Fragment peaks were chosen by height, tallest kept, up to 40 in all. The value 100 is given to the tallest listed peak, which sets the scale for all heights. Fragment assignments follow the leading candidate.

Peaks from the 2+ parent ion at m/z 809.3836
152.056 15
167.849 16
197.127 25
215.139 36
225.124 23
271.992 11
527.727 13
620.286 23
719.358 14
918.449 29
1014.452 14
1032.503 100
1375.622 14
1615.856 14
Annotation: 620.286 y5 | 719.358 y6 +V | 918.449 y8 +AQ | 1032.503 y9 +N | 1375.622 y12 +DDI | 225.124 b2-H2O | 215.139 a2
Putative IDs:
- ELDDINAQVDQETK: 0.90
Molecular formula: C66H108N18O29 | Share of listed intensity explained: 69% | Bonds covered: 5 of 13 | Protein: Myosin-1 (myo-1, P02567) | Species: Caenorhabditis elegans | Observed mass: 1616.753 Da

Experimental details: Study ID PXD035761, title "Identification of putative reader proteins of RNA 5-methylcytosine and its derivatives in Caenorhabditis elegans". Species sampled: Caenorhabditis elegans. Conditions of this sample: material: whole worm lysate, RNA bait pulldown; time: gravid adult; medium: NGM plates with E. coli HB101. The protease here was trypsin. The instrument was Q Exactive. Where isotope peaks gave a fragment's charge, it was converted to its singly charged m/z.